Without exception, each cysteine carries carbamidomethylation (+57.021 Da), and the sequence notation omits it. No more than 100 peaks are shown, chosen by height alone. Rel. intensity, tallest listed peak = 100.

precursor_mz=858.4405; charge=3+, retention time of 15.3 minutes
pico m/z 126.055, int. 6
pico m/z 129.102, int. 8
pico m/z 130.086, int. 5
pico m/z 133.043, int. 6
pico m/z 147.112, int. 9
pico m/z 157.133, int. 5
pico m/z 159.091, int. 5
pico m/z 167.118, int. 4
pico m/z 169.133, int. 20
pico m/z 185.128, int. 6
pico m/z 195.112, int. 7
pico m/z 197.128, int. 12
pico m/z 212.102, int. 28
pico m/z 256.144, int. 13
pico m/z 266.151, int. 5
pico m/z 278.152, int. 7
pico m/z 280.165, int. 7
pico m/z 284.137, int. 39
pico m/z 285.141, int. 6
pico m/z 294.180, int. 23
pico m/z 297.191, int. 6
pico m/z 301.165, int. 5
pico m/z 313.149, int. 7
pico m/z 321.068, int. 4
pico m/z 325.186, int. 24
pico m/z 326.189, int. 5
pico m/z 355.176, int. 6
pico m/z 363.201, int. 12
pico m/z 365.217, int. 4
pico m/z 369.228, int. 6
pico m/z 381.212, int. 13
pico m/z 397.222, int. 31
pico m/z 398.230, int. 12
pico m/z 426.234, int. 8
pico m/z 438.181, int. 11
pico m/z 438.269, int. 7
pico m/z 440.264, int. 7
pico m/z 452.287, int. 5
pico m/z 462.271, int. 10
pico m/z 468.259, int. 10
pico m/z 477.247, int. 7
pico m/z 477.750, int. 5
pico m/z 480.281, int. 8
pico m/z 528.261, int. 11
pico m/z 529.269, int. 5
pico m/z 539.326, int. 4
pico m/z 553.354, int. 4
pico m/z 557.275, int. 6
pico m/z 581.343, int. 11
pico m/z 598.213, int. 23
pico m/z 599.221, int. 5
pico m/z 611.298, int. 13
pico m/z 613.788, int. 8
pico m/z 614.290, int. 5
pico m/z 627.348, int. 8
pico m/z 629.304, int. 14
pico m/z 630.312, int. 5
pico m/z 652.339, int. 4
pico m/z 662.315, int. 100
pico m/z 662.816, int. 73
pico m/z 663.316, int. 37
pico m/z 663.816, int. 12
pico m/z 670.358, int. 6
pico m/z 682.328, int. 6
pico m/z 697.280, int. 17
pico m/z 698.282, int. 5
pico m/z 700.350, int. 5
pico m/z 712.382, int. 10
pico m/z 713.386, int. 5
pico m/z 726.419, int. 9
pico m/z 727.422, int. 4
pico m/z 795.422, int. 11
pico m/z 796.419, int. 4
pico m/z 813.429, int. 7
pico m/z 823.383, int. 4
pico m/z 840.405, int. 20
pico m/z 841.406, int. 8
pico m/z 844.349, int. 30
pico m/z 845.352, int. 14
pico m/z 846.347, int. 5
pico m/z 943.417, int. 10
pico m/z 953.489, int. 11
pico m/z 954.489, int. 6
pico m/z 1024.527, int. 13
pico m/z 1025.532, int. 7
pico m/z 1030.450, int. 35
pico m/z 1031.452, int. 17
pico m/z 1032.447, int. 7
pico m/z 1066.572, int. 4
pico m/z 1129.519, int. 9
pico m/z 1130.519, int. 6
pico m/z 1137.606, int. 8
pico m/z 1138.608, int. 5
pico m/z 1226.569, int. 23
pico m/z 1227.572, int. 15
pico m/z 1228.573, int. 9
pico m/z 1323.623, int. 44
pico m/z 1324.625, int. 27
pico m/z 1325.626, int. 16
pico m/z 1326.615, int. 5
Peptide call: IAPWIMTPNILPPVSVFVCCMK (confident)
PTMs: only the fixed ones
Monoisotopic mass: 2572.3078 Da
Precursor error: -3.2 ppm
Share of listed intensity explained: 81%
Bond coverage: 18 of 21
Species: Homo sapiens
Annotation:
147.112  y1
278.152  y2
438.181  y3
598.213  y4
697.280  y5
844.349  y6
943.417  y7
1030.450  y8
1129.519  y9
1226.569  y10
613.788  y10++
1323.623  y11
662.315  y11++
185.128  b2
468.259  b4
581.343  b5
712.382  b6
813.429  b7
1024.527  b9
1137.606  b10
129.102  y1-H2O
130.086  y1-NH3
167.118  b2-H2O
795.422  b7-H2O
157.133  a2
440.264  a4
169.133  int PV-CO
195.112  int PP
197.128  int PV
212.102  int PN
256.144  int PW-CO
284.137  int PW
294.180  int PPV
313.149  int TPN
321.068  int CC
325.186  int PNI
355.176  int APW
381.212  int PPVS
397.222  int PWI
426.234  int TPNI
438.269  int PNIL
480.281  int PPVSV
528.261  int PWIM
627.348  int PPVSVF
133.043  immonium C(cam)
159.091  immonium W
285.141  int PW isotope
326.189  int PNI isotope
529.269  int PWIM isotope
599.221  y4 isotope
614.290  y10++ isotope
662.816  y11++ isotope
663.316  y11++ 2nd isotope
663.816  y11++ 3rd isotope
698.282  y5 isotope
713.386  b6 isotope
796.419  b7-H2O isotope
845.352  y6 isotope
1025.532  b9 isotope
1031.452  y8 isotope
1032.447  y8 2nd isotope
1130.519  y9 isotope
1138.608  b10 isotope
1227.572  y10 isotope
1228.573  y10 2nd isotope
1324.625  y11 isotope
1325.626  y11 2nd isotope

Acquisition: Organism: Homo sapiens. Experimental condition: material: recombinant latency-associated peptide of TGF-beta1. The enzyme used for digestion was trypsin. Note that fragmentation was by HCD.